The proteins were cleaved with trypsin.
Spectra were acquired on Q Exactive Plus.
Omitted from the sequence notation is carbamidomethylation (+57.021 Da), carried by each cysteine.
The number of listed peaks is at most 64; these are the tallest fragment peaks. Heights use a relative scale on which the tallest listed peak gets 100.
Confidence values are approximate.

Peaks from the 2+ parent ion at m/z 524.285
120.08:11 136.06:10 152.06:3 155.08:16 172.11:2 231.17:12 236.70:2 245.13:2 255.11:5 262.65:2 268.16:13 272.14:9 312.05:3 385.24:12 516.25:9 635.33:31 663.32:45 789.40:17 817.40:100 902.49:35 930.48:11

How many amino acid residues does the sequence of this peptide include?
A total of 9 residues.

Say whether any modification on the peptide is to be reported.
None to report.

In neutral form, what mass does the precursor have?
It comes to 1046.555 Da, via (m/z − 1.00728) × 2.

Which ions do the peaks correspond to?
- 231.17: y_2
- 385.24: y_4
- 272.14: b_2
- 516.25: b_4
- 663.32: b_5
- 817.40: b_7
- 930.48: b_8
- 255.11: b_2-17
- 635.33: a_5
- 789.40: a_7
- 902.49: a_8
- 155.08: int(PG)
- 245.13: int(PF)
- 268.16: int(PGL)
- 120.08: imm F

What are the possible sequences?
DRPFFPGLV
Certainty: 99%

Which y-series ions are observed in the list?
y2 and y4.

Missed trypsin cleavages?
Missed sites: 0.

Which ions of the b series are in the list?
b2, b4, b5, b7 and b8.

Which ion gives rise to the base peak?
The peak at m/z 817.40 is b_7: the first 7 residues (DRPFFPG), charge 1+.